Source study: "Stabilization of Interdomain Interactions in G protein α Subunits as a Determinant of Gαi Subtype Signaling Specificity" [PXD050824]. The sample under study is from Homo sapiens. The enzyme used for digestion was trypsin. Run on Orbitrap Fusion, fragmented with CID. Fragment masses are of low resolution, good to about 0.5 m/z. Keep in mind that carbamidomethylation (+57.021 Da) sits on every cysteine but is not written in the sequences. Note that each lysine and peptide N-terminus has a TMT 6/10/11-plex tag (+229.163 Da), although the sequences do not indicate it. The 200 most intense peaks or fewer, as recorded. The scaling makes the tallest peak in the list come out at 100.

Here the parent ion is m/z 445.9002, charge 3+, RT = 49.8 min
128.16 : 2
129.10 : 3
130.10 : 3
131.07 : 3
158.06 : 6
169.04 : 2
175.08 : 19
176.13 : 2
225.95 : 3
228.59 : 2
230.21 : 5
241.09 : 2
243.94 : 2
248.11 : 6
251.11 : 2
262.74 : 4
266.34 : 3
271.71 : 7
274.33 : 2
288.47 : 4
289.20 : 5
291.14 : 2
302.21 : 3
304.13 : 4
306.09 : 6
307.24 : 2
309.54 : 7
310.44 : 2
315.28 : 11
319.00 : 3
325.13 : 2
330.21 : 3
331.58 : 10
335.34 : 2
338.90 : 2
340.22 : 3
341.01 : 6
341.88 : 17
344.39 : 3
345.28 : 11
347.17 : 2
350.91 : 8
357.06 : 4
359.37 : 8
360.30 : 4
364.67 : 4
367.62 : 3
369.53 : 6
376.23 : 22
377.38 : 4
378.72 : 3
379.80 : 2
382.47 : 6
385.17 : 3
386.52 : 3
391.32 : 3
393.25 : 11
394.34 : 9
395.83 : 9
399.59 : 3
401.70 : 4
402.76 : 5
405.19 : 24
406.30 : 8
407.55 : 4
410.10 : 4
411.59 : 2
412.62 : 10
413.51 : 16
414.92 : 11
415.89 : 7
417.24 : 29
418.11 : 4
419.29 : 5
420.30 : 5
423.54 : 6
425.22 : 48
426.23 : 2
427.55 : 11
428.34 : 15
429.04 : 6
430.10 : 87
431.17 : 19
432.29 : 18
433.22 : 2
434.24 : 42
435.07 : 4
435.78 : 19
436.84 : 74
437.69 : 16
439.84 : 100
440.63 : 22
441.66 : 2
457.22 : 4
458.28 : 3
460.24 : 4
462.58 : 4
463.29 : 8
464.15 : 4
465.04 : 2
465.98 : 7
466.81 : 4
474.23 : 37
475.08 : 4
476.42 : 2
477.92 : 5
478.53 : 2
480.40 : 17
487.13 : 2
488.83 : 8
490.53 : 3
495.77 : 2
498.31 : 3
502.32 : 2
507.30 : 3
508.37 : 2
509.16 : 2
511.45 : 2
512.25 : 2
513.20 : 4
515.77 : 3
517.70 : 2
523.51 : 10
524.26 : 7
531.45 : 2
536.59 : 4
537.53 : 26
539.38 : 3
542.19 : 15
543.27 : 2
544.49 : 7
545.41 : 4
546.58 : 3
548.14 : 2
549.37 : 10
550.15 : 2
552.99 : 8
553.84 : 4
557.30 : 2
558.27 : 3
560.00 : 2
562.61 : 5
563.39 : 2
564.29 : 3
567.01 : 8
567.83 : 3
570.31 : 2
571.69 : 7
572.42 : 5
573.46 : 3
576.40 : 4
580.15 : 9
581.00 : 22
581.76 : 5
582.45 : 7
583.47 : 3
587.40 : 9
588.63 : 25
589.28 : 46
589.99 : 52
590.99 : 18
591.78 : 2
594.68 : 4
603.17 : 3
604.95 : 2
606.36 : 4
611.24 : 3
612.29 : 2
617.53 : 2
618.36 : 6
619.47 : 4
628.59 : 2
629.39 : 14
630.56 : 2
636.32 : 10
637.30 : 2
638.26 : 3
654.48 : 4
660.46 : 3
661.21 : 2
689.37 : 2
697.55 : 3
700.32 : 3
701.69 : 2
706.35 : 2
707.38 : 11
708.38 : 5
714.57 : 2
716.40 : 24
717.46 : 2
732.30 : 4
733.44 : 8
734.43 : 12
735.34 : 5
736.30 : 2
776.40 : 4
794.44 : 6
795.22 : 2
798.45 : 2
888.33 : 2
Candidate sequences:
- FTASASHTER - 99%
PTMs: only the fixed ones | Molecular formula: C54[13C]4H91N16[15N]O19 | Error: +0.5 ppm | Intensity explained: 22% | Bond coverage: 9 of 9 | Species: Homo sapiens | Order not fixed by the main ion series: none
Labelled peaks: y1 175.08, y2 304.13, y5++ 315.28, y6++ 350.91, y3 405.19, y3 iso1 406.30, y8++ 430.10, precursor-H2O+++ 439.84, y9++ 480.40, y4 542.19, y4 iso1 543.27, b3 549.37, y5 629.39, y5 iso1 630.56, b4 636.32, b4 iso1 637.30, y6 700.32, b5 707.38, b5 iso1 708.38, b6 794.44